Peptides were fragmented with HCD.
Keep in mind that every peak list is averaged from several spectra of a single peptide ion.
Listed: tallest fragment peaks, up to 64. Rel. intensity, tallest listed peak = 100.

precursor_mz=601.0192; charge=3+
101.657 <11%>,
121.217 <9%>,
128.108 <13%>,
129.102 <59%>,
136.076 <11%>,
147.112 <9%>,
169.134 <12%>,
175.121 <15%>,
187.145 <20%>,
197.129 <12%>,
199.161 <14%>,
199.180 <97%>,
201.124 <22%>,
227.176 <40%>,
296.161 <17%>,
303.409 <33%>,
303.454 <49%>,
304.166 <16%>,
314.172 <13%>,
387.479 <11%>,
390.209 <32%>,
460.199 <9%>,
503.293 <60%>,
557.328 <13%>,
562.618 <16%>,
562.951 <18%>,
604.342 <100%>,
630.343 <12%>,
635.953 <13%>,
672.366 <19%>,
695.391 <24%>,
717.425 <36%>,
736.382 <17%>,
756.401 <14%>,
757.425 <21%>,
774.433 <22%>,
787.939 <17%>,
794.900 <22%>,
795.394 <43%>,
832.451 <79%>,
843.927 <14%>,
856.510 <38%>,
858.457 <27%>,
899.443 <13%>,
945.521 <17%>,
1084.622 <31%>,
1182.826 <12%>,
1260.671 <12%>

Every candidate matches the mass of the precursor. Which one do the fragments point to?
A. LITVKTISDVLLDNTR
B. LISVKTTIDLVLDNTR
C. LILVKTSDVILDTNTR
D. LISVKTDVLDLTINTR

The answer is D. Per candidate, the matched b and y ions number 5 for A, 7 for B, 5 for C and 11 for D.

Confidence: 99%
Peak annotations: [(175.121, "y1"), (199.180, "a2"), (201.124, "int(IS)"), (227.176, "b2"), (390.209, "y3"), (503.293, "y4"), (604.342, "y5"), (717.425, "y6"), (787.939, "y14++"), (832.451, "y7"), (856.510, "b8"), (1084.622, "b10"), (1260.671, "y11")]